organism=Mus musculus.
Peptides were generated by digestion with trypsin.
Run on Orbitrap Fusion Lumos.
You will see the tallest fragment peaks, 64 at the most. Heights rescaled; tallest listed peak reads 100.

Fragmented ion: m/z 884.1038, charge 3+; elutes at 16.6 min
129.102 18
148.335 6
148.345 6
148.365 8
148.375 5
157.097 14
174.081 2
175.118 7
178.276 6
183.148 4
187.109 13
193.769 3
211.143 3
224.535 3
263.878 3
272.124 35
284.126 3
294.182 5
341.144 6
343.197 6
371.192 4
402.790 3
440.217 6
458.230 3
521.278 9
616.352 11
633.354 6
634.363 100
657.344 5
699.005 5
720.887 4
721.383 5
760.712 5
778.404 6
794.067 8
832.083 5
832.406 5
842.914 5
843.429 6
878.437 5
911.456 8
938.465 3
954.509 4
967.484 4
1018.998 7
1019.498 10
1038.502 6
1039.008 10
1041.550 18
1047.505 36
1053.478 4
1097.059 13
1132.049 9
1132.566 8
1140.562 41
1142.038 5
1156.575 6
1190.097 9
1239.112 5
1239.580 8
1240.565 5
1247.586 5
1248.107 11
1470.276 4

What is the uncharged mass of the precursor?
2649.290 Da, calculated as (m/z − 1.00728) × 3.

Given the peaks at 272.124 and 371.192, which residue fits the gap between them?
The interval measures 99.068 and matches valine (V), residue mass 99.068.

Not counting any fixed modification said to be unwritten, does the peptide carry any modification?
No.

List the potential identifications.
* GVDVSVGSQHEDRKDSPISPHFTR (firm)

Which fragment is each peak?
129.10 a2
157.10 b2
175.12 y1
183.15 int(PI-28)
187.11 int(VS)
211.14 int(PI)
272.12 b3
343.20 a4
371.19 b4
440.22 b5-18
458.23 b5
521.28 y9^2+
657.34 y5
720.89 y12^2+
721.38 y12^2+ isotope
778.40 y13^2+
842.91 y14^2+
878.44 parent-17^3+
911.46 y15^2+
954.51 y8
1019.00 y17^2+
1019.50 y17^2+ isotope
1038.50 y18-18^2+
1039.01 y18-17^2+
1041.55 y9
1047.51 y18^2+
1097.06 y19^2+
1132.05 y20-17^2+
1140.56 y20^2+
1156.58 y10
1190.10 y21^2+
1239.11 y22-17^2+

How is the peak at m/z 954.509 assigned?
m/z 954.509 = y8; the last 8 residues (PISPHFTR), charge 1+.